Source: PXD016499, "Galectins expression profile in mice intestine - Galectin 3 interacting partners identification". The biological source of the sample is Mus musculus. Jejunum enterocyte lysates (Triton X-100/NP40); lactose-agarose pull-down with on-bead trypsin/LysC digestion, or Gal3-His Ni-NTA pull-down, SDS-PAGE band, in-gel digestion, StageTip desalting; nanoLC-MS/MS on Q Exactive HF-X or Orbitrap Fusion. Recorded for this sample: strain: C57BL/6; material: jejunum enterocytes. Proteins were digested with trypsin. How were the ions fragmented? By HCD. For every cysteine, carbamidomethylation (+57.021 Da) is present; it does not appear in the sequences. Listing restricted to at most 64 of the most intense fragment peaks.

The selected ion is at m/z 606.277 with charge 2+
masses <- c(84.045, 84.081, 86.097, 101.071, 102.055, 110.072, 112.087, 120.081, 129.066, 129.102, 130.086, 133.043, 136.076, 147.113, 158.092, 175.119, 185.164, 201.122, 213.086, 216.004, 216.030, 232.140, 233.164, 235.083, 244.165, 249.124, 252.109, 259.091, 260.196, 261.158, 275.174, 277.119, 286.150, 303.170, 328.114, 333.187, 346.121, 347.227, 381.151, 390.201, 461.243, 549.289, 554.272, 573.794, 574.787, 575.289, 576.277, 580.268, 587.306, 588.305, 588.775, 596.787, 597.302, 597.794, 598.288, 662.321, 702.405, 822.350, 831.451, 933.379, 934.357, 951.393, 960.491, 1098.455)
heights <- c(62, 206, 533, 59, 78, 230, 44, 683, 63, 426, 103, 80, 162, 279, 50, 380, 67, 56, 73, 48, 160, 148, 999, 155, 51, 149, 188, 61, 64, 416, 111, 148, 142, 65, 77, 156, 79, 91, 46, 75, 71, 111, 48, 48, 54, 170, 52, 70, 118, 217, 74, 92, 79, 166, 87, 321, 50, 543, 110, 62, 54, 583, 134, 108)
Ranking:
#1 LFECSNQTGR (confident)
Mods: only the fixed ones
Monoisotopic mass: 1210.5401 Da
Intensity explained: 57%
Protein: Villin-1 (Vil1, Q62468)
Protein positions: 621-630
Measured neutral mass: 1210.539 Da
Stretches of unproven order: none
Peak assignments: immonium E-H2O 84.045 | immonium L/I 86.097 | immonium Q 101.071 | immonium E 102.055 | immonium R-NH3 112.087 | immonium F 120.081 | immonium C(cam) 133.043 | y1-NH3 158.092 | y1 175.119 | y2 232.140 | a2 233.164 | FE-CO internal 249.124 | b2 261.158 | FE internal 277.119 | y3 333.187 | b3 390.201 | y4 461.243 | y5 575.289 | y6 662.321 | y7 822.350 | y8-H2O 933.379 | y8-NH3 934.357 | y8 951.393 | y9 1098.455